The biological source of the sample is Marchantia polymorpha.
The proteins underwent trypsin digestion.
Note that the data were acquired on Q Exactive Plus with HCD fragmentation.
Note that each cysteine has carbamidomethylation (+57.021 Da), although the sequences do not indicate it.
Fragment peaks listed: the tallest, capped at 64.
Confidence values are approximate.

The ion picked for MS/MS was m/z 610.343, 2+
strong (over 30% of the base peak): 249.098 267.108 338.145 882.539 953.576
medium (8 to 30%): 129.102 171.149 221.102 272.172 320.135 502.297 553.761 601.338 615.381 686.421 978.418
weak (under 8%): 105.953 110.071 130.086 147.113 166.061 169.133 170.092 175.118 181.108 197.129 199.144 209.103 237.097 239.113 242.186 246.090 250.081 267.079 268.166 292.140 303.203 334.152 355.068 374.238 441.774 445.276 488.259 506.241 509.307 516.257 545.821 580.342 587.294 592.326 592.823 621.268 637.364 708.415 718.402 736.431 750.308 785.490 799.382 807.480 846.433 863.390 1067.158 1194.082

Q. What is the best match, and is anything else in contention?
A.
  EHAPVALGAAGVK, probability 0.99

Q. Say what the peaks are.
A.
- y1, 147.113
- y3, 303.203
- y4, 374.238
- y5, 445.276
- y6, 502.297
- y7, 615.381
- y8, 686.421
- y9, 785.490
- y10, 882.539
- y10^2+, 441.774
- y11, 953.576
- y12^2+, 545.821
- b2, 267.108
- b3, 338.145
- y1-H2O, 129.102
- y1-NH3, 130.086
- b2-H2O, 249.098
- b3-H2O, 320.135
- b5-H2O, 516.257
- b6-H2O, 587.294
- a2, 239.113
- precursor-H2O^2+, 601.338
- PV-CO internal, 169.133
- HA-CO internal, 181.108
- PV internal, 197.129
- HA internal, 209.103
- APV internal, 268.166
- PVALGA internal, 509.307
- H immonium, 110.071

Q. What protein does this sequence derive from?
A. 3-isopropylmalate dehydratase (AXG93_773s1140, A0A176WCB1), residues 165 to 177.

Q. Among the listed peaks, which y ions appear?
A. y1, y3, y4, y5, y6, y7, y8, y9, y10, y11 and y12.